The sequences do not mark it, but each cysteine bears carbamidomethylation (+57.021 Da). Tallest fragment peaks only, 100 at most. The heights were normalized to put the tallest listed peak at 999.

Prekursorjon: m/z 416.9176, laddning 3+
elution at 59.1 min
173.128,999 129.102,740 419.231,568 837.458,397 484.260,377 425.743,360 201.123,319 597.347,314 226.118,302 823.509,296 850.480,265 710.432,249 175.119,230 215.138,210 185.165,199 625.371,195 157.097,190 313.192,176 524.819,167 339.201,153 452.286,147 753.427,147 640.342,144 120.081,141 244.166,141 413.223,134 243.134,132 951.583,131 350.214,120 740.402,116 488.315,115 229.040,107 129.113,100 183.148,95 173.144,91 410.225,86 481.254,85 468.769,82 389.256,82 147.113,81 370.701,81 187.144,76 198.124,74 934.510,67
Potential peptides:
1) ISPQLLLATHR: 0.99
Monoisotopic mass: 1247.7350 Da; Precursor error: -3.2 ppm; Cleavages seen: 8 of 10; Protein: Metal transporter CNNM1 (CNNM1, Q9NRU3); Position in protein: 605-615; Order not shown by the fragments: I1-S2, T9-H10
Fragment matches:
| m/z | ion |
|---|---|
| 173.128 | a2 |
| 484.260 | y4 |
| 201.123 | b2 |
| 597.347 | y5 |
| 823.509 | y7 |
| 710.432 | y6 |
| 175.119 | y1 |
| 524.819 | y9^2 |
| 339.201 | int. PQL |
| 452.286 | int. PQLL |
| 413.223 | y3 |
| 951.583 | y8 |
| 350.214 | y9^3 |
| 129.113 | Imm-R |

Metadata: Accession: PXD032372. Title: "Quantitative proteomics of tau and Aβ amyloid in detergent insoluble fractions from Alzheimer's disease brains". Origin (species): Homo sapiens. The sample: material: frontal cortex; clinical group: Alzheimer's disease. Proteins were digested with trypsin. Spectra were acquired by HCD fragmentation; the instrument was Orbitrap Eclipse.